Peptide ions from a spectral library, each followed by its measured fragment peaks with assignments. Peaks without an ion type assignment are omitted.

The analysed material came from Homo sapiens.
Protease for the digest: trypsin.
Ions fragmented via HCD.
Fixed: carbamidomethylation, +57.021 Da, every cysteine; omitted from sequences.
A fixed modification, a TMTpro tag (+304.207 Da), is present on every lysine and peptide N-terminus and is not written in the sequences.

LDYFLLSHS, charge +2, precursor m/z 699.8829
110.071 100 imm(H)
120.081 30 imm(F)
136.076 6 imm(Y)
201.123 1 internal-LS
225.098 47 y2-18
243.109 35 y2
305.214 3 tag ion
311.138 1 internal-YF
312.129 10 y3-18
320.171 2 internal-LSH-18
330.141 16 y3
338.181 2 internal-LSH
390.305 4 a1
418.300 8 b1
425.212 2 y4-18
426.164 3 internal-DYF
443.224 5 y4
533.326 34 b2
538.296 1 y5-18
539.250 2 internal-DYFL
556.307 1 y5
668.394 7 a3
696.389 45 b3
815.463 16 a4
843.457 73 b4
928.546 7 a5
956.541 40 b5
1041.630 3 a6
1069.626 9 b6
1128.658 1 a7
1138.649 6 b7-18
1156.662 3 b7
Probability: 99%

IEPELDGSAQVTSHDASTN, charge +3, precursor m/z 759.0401
110.071 26 imm(H)
159.076 4 internal-SA
161.092 4 internal-TS-28
189.087 5 internal-TS
199.108 10 internal-EP-28
200.103 8 internal-AQ
216.098 6 y2-18
217.082 6 y2-17
225.098 5 internal-SH
227.103 14 internal-EP
229.118 9 internal-LD
234.108 17 y2
253.093 12 internal-HD
305.215 14 tag ion
324.130 5 internal-HDA
326.146 4 internal-TSH
340.125 9 internal-SHD
390.305 10 a1
411.162 6 internal-SHDA
418.300 36 b1
441.173 11 internal-TSHD
455.214 15 internal-PELD
519.348 5 a2
547.342 100 b2
644.262 7 y6
731.297 5 y7
745.442 8 a4
755.428 5 b4-18
773.437 84 b4
832.340 7 y8
886.520 14 b5
931.409 4 y9
932.410 4 y9 iso1
1001.546 10 b6
1002.551 10 b6 iso1
1042.447 5 y10-17
1058.566 4 b7
1145.601 4 b8
1216.640 4 b9
1217.643 5 b9 iso1
Probability: 99%